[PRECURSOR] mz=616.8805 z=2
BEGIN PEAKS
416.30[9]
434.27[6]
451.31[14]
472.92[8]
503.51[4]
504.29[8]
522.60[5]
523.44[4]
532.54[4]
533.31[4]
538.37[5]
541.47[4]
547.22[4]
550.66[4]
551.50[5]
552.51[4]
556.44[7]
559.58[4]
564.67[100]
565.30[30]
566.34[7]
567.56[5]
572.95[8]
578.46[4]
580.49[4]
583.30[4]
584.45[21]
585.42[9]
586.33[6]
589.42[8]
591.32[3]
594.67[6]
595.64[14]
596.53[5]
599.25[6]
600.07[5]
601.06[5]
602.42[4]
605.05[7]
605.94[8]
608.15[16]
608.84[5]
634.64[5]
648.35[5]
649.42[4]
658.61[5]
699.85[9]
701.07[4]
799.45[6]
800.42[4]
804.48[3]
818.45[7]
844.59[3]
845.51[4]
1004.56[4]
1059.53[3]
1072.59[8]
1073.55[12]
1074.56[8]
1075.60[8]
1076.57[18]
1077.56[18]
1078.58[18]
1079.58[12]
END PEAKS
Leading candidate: (tmtpro)-ETLPVLTR
Probability: 50%
Lower-ranked matches: (tmtpro)-EVVRRNR (prob. 5%)
Assigned peaks (best match):
  434.27 b1+
  608.15 precursor-H2O++
  648.35 b3+
  799.45 y7+
  800.42 y7+ 13C
  844.59 b5+

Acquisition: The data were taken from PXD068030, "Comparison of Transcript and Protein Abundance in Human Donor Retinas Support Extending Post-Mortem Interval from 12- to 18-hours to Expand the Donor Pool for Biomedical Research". The material is from Homo sapiens. Experimental condition: material: retina (macular punch inferior to fovea); mixed in multiplex: post-mortem interval 12 h and 18 h, 7 donors; fraction: high pH fraction 22% acetonitrile. The enzyme used for digestion was trypsin. Note that the data were acquired on Orbitrap Eclipse with CID fragmentation. The fragment scans are low resolution (about ±0.5 m/z).